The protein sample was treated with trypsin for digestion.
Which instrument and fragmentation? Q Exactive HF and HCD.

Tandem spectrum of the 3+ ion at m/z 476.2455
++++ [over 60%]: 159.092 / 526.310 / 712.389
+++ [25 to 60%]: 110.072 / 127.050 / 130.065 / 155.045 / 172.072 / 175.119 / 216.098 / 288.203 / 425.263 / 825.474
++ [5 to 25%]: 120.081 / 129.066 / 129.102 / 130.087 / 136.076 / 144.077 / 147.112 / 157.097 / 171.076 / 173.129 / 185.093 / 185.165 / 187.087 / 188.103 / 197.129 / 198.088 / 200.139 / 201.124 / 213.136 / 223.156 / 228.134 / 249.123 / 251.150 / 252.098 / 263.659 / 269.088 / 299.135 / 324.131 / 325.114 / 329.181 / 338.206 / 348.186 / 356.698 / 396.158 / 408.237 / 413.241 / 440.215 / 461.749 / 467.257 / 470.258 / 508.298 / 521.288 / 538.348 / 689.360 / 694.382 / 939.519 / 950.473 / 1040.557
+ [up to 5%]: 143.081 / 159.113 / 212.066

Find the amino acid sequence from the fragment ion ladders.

The precursor, m/z 476.2455 with charge state 3+, has neutral mass 1425.715 Da.

For the y series, read from the C-terminus and start from water plus a proton (19.018):
y1 175.119: +156.101 = R
y2 288.203: +113.084 = L/I
y3 425.263: +137.060 = H
y4 526.310: +101.047 = T
y5 712.389: +186.079 = W
y6 825.474: +113.085 = L/I
y7 939.519: +114.045 = N
y8 1040.557: +101.038 = T
From the last y ion up to MH+: 386.16 = an open gap

Sequence with mass gaps: <386.16>TNLWTHLR. Mass does not tell L from I, so L stands for either.

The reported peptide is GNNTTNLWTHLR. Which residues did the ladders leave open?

The gap of 386.16 is GNNT, calculated 386.155.
Calculated mass 1425.711 Da; observed 1425.715 Da.

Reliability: 0.99
Fragment ions: 526.310 = y4; 712.389 = y5; 159.092 = imm W; 175.119 = y1; 425.263 = y3; 172.072 = b2; 155.045 = b2-17; 216.098 = int NT; 110.072 = imm H; 288.203 = y2; 825.474 = y6; 939.519 = y7; 200.139 = int NL-28; 348.186 = y5-17^2+; 213.136 = y3^2+; 356.698 = y5^2+; 1040.557 = y8; 461.749 = y7-17^2+; 263.659 = y4^2+; 188.103 = int NT-28; 228.134 = int NL; 470.258 = y7^2+; 198.088 = int NT-18; 251.150 = int HL; 144.077 = a2; 223.156 = int HL-28; 694.382 = y5-18; 408.237 = y3-17; 269.088 = b3-17; 413.241 = y6^2+; 508.298 = y4-18; 329.181 = int TNL